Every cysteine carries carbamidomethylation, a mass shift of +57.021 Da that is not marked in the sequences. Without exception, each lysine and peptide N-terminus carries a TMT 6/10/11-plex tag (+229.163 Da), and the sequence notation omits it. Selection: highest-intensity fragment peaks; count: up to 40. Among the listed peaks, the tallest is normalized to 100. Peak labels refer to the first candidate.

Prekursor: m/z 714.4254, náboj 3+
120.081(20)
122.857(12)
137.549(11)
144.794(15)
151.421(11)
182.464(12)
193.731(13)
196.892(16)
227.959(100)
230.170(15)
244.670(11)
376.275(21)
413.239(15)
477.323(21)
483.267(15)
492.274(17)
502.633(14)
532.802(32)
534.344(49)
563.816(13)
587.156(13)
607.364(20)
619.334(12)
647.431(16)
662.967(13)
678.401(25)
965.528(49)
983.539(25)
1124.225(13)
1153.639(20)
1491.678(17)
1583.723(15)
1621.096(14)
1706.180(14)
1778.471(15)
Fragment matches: [(120.081, "immonium F"), (230.170, "cleaved tag"), (376.275, "y1"), (413.239, "internal-VALE"), (477.323, "y2"), (534.344, "y3"), (607.364, "b3"), (647.431, "y4"), (678.401, "b4"), (965.528, "b7-H2O"), (983.539, "b7"), (1153.639, "b9")]
Peptide matches: {"TIYAFGTVALEVLGTK": 0.99}
Modifications: only the fixed ones | Formula: C95[13C]8H167N19[15N]2O27 | Monoisotopic mass: 2140.2549 Da | Intensity explained: 41% | Backbone bonds with an ion: 8 of 15 | Protein match: Titin (sls, Q9I7U4) | Protein positions: 3080-3095 | Measured neutral mass: 2140.254 Da | Residues the ladder does not order: T1-Y3, F5-T7, V8-A9, L10-V12

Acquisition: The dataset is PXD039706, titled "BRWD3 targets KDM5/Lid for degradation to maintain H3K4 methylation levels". The sample was taken from Drosophila melanogaster. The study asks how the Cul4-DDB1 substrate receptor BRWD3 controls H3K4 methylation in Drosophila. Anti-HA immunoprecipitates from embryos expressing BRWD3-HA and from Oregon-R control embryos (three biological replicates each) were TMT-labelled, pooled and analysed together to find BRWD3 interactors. Sample conditions: material: embryos; time: 18-24 h after egg laying; extract: anti-HA immunoprecipitation; mixed conditions: BRWD3-HA IP and Oregon-R control IP, 3 replicates each. Proteins were digested with trypsin. Recorded with HCD fragmentation (instrument: Orbitrap Fusion).